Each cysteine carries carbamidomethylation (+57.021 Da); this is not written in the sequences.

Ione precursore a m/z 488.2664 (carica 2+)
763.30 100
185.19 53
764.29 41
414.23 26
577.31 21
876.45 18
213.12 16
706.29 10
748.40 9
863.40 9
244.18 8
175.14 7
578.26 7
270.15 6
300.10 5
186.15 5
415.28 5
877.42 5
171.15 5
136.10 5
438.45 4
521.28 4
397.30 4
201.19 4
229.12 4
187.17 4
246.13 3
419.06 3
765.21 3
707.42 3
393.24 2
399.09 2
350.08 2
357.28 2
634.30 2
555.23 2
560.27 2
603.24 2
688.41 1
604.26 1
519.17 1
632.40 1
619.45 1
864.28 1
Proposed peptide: VLGEYPAAR
Estimated confidence: very high
Formula: C44H70N12O13
Calculated mass: 974.5185 Da
Mass error: -0.3 ppm
Matched intensity: 82%
Observed mass: 974.518 Da
Cleavage: one end was not made by the enzyme
Peak annotations: 763.30 y(7), 185.19 a(2), 764.29 y(7) 13C, 414.23 y(4), 577.31 y(5), 876.45 y(8), 213.12 b(2), 706.29 y(6), 175.14 y(1), 578.26 y(5) 13C, 270.15 b(3), 300.10 y(3)-NH3, 415.28 y(4) 13C, 877.42 y(8) 13C, 136.10 Imm-Y, 397.30 y(4)-NH3, 229.12 y(2)-NH3, 246.13 y(2), 707.42 y(6) 13C, 399.09 b(4), 560.27 y(5)-NH3

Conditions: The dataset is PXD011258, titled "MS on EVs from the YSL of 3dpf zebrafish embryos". The sample under study is from Danio rerio. Embryos dissociated with collagenase I; exosomes isolated from supernatant by ultracentrifugation; GFP-trap enrichment; nanoLC C18 100 min gradient on Orbitrap Fusion, HCD with ion trap MS2. Sample conditions: material: extracellular vesicles. Protein digestion was performed with trypsin. Spectra were recorded on LTQ Orbitrap using HCD fragmentation. The fragment scans are low resolution (about ±0.5 m/z).